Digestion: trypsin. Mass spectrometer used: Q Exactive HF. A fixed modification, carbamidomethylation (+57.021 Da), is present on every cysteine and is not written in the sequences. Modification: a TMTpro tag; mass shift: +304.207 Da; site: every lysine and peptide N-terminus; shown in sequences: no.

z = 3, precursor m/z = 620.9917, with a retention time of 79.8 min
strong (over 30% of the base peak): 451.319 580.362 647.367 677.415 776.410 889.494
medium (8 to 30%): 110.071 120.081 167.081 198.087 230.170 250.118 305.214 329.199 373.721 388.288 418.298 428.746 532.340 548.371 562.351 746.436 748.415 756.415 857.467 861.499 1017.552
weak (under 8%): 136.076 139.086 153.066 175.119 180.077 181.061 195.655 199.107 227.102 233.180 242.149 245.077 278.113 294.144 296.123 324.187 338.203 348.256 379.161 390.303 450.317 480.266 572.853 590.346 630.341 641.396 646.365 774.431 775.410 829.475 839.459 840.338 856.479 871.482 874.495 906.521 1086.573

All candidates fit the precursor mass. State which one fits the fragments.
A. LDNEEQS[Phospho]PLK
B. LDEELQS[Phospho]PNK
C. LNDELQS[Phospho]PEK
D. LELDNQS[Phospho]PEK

Answer: C
Looking at matched b and y ions, we get 4 for A, 2 for B, 9 for C and 6 for D.

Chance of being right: 99%
Labelled peaks: 199.11 is int PE-CO | 227.10 is int PE | 242.15 is int LQ | 245.08 is int DE | 305.21 is tag ion | 373.72 is y4-H3PO4++ | 390.30 is a1+ | 418.30 is b1+ | 451.32 is y1+ | 532.34 is b2+ | 562.35 is y2-H2O+ | 580.36 is y2+ | 630.34 is b3-NH3+ | 647.37 is b3+ | 677.42 is y3+ | 746.44 is y4-H3PO4+ | 748.42 is a4+ | 776.41 is b4+ | 861.50 is a5+ | 871.48 is b5-H2O+ | 874.50 is y5-H3PO4+ | 889.49 is b5+ | 1017.55 is b6+ | 1086.57 is b7-H3PO4+